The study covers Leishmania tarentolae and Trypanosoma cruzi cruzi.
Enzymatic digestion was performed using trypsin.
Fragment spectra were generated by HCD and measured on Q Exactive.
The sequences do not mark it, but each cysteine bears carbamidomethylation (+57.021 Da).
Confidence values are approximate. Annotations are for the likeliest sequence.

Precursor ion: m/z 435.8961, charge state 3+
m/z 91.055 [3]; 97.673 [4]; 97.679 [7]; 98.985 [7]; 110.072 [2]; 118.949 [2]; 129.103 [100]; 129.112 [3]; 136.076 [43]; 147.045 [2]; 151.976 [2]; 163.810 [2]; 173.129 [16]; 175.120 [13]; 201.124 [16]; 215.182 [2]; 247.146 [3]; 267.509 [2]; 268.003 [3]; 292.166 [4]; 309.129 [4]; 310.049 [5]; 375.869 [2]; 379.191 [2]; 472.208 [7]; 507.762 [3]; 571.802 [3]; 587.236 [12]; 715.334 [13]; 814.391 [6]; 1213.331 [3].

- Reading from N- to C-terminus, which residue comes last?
  Arginine, written R.

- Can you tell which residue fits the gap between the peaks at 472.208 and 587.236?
  Difference 115.028, in line with aspartate (D) (residue mass 115.027).

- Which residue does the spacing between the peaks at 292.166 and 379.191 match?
  The spacing comes out at 87.025. That corresponds to serine (S), residue mass 87.032.

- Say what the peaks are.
  175.12 → y1 +R
472.21 → y3 +CH
587.24 → y4 +D
715.33 → y5 +K
814.39 → y6 +V
507.76 → y8(2+) +SL
571.80 → y9(2+) +K
292.17 → b2 +YK
379.19 → b3 +S
110.07 → immonium H
129.11 → immonium R
136.08 → immonium Y

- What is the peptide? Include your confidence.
  1) YKSLVKDCHR [very strong]

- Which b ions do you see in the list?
  b2 and b3.